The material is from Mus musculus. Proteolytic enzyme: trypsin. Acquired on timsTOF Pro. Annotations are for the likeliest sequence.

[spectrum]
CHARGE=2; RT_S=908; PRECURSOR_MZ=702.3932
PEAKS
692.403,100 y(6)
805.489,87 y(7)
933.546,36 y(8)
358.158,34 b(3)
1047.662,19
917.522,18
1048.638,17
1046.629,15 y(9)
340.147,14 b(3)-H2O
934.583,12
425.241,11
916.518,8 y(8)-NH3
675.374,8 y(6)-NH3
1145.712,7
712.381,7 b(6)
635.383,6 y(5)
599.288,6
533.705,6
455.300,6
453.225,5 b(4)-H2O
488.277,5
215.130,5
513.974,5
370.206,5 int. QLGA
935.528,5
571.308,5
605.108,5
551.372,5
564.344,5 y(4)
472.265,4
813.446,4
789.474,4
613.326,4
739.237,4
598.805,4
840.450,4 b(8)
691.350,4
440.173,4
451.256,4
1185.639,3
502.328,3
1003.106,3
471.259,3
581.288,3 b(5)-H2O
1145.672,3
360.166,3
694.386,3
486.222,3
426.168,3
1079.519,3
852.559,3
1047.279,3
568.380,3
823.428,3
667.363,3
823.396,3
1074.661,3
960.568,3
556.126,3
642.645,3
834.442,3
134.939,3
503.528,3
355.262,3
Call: EEVLQLGALIYR (confident)
Modified residues: none; Chemical formula: C64H106N16O19; Intensity explained: 58%; Protein: Unconventional myosin-VIIa (Myo7a, P97479); Protein positions: 2032-2043; Residues the ladder does not order: E1-V3, L9-R12